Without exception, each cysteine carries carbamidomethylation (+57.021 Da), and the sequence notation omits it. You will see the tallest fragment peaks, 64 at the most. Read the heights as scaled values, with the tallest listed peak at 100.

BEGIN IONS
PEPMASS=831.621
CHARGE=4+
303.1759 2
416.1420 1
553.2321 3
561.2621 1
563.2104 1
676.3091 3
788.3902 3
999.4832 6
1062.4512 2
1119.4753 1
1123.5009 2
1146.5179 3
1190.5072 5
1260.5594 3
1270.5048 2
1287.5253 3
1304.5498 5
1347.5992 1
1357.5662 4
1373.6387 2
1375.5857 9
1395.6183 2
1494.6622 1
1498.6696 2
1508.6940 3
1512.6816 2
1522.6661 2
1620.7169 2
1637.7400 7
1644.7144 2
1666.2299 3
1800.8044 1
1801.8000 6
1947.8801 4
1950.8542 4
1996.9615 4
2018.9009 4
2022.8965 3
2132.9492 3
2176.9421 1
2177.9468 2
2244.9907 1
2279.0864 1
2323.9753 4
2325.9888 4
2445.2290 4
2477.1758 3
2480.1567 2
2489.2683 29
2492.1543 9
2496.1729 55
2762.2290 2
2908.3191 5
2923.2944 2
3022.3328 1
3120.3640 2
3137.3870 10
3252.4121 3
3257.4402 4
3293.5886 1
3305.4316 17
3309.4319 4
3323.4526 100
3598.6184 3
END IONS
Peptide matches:
1. ADNNFNKEQQNAFYEILNM[Oxidation]PNLNEEQR with an aluminium ion in place of three protons (+23.958 Da) (unlocalised) | tentative
Observed mass: 3322.455 Da
Ion assignments: 303.1759 -> y2, 561.2621 -> y4, 788.3902 -> y6, 999.4832 -> y8, 1146.5179 -> y9, 1260.5594 -> y10, 1373.6387 -> y11, 1996.9615 -> y16, 2177.9468 -> b18, 2762.2290 -> y22, 3120.3640 -> y25-NH3, 3137.3870 -> y25, 3252.4121 -> y26, 3323.4526 -> p

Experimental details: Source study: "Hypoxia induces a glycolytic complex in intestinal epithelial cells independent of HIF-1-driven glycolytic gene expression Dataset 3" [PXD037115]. Material from Homo sapiens was analysed. Recorded for this sample: strain: Caco-2; material: cells. Digestion protease: trypsin. Measured on Q Exactive. Charge deconvolution was applied to those fragments whose charge was readable.